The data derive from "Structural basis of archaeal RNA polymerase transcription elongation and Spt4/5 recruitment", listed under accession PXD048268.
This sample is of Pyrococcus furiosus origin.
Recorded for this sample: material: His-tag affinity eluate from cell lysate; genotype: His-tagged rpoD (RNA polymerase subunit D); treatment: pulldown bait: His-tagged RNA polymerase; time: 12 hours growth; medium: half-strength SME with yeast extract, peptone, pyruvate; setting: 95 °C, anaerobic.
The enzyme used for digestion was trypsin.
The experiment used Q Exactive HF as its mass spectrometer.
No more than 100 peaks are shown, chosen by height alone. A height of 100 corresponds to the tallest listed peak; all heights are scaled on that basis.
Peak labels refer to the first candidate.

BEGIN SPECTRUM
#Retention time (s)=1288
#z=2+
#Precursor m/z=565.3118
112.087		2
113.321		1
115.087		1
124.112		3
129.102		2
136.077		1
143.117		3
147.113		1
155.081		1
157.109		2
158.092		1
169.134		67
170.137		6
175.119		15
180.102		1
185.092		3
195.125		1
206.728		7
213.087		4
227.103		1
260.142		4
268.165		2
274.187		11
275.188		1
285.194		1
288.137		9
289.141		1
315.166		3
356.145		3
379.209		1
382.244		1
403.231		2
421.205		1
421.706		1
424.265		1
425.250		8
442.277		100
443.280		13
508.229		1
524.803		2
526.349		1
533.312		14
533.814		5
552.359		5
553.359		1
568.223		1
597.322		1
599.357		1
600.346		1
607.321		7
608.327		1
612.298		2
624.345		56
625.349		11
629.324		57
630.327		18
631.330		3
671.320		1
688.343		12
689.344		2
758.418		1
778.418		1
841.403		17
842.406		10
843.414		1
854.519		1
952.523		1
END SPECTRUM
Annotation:
* 175.119 = y1
* 442.277 = y4
* 688.343 = b6
* 157.109 = y1-18
* 158.092 = y1-17
* 424.265 = y4-18
* 425.250 = y4-17
* 624.345 = b6-64
* 671.320 = b6-17
* 778.418 = b8-64
* 533.312 = precursor-64^2
* 268.165 = int. PGL
* 112.087 = immonium R-17
* 443.280 = y4 13C
* 533.814 = precursor-64^2 13C
* 625.349 = b6-64 13C
* 689.344 = b6 13C
Best match: RM(+15.99)GVIDPGLR
P(correct): 60%
Neutral mass: 1128.609 Da